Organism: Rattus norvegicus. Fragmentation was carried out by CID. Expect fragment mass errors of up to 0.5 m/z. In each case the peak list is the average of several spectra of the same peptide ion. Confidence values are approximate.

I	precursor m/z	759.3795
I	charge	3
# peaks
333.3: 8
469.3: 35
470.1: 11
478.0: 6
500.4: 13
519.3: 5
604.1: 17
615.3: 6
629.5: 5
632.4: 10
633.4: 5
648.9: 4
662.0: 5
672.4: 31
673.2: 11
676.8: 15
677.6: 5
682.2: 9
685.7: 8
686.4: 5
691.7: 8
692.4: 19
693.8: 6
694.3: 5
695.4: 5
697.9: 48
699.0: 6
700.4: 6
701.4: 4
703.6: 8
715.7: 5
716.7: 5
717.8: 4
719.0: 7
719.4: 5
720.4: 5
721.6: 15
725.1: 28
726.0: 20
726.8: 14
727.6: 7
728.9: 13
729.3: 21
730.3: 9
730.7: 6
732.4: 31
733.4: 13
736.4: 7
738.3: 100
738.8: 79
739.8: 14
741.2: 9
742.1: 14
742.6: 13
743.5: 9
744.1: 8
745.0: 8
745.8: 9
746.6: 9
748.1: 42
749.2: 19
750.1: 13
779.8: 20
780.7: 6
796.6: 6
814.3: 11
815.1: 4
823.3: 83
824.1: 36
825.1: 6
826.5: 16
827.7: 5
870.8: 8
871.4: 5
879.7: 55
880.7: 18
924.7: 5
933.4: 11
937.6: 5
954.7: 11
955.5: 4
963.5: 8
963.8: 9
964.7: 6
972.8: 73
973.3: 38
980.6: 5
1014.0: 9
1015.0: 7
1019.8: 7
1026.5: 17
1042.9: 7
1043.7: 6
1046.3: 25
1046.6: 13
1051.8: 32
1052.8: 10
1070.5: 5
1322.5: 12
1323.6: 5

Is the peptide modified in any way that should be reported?
Yes, list oxidation on M3.

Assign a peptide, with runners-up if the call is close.
NAM[Oxidation]WLSTIHHDQPTKPLDR
Posterior probability: 0.99

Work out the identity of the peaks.
b3 (333.3) | y4 (500.4) | b4 (519.3) | y10^2 or b10^2 (604.1) | b5-NH3 (615.3) | b5 (632.4) | b5 13C (633.4) | b11^2 (662.0) | y11^2 (672.4) | y17^3 (697.9) | b6 (719.4) | y18^3 (721.6) | y12^2 (728.9) | y13^2 (779.8) | y14^2 (823.3) | y7 (826.5) | y15^2 (879.7) | b8 (933.4) | y8 (954.7) | y16^2 (972.8) | y17^2 (1046.3) | b18^2 (1051.8) | b9 (1070.5) | b11 (1322.5) | b11 13C (1323.6)